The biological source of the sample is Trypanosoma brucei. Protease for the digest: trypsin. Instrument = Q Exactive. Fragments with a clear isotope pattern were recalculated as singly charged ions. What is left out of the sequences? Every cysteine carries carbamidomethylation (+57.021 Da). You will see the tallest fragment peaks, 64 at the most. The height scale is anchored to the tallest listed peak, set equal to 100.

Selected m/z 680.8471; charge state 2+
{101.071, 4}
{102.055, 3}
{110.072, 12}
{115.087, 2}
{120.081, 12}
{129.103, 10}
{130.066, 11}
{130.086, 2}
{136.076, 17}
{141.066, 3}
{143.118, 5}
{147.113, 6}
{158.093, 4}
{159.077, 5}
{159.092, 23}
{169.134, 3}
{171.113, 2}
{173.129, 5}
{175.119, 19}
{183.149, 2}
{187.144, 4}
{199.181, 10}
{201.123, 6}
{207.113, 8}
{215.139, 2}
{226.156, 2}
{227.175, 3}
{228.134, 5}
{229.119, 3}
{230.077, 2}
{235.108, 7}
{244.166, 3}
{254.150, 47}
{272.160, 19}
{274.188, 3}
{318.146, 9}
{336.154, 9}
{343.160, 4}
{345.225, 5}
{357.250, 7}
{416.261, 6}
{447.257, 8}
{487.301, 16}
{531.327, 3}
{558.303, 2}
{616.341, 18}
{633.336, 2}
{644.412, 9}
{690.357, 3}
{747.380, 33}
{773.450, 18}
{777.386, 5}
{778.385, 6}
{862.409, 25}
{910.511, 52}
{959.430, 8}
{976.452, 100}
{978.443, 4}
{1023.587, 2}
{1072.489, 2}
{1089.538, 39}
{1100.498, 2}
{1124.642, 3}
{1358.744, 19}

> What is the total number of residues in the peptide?
It has 13 residues.

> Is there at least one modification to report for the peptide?
No, none.

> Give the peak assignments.
175.119 [y1 +R]; 274.188 [y2 +V]; 345.225 [y3 +A]; 416.261 [y4 +A]; 487.301 [y5 +A]; 616.341 [y6 +E]; 747.380 [y7 +M]; 862.409 [y8 +D]; 976.452 [y9 +N]; 1089.538 [y10 +I]; 159.077 [b2 +AS]; 272.160 [b3 +I]; 158.093 [y1-NH3]; 959.430 [y9-NH3]; 141.066 [b2-H2O]; 254.150 [b3-H2O]; 244.166 [a3]; 143.118 [int(AV-CO)]; 171.113 [int(AV)]; 173.129 [int(SI-CO)]; 199.181 [int(II-CO)]; 201.123 [int(SI)]; 227.175 [int(II)]; 228.134 [int(IN)]; 230.077 [int(ND)]; 343.160 [int(IND)]; 102.055 [E immonium]

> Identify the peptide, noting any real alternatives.
ASIINDMEAAAVR
Match probability: 99%

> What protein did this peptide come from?
Acetyl-CoA carboxylase, putative (Tb08.10K10.720, Q57YR7), residues 305 to 317.

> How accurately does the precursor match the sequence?
Theoretical m/z = 680.8481, thus error = -1.5 ppm.